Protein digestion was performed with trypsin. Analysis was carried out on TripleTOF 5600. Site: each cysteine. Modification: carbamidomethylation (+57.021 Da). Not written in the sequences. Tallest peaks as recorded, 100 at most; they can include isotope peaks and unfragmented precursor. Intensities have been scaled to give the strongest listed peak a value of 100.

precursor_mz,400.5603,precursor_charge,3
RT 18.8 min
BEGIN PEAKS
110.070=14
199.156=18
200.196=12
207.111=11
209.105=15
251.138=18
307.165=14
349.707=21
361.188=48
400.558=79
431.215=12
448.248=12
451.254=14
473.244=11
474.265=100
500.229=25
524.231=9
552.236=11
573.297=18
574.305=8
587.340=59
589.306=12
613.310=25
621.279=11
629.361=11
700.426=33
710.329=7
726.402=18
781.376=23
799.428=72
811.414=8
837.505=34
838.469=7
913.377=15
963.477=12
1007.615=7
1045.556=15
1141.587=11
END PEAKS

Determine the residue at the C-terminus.
The residue is arginine (R).

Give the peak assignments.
{"361.188": "y3 +GER", "474.265": "y4 +L", "587.340": "y5 +L", "700.426": "y6 +L", "837.505": "y7 +H", "500.229": "b5", "613.310": "b6 +L", "307.165": "b6^2+", "726.402": "b7 +L", "400.558": "precursor^3+", "110.070": "imm. H"}

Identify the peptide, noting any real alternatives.
GPAHHLLLGER (confidence 0.99)

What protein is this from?
Nicotinate-nucleotide pyrophosphorylase [carboxylating] (Qprt, Q91X91), residues 92 to 102.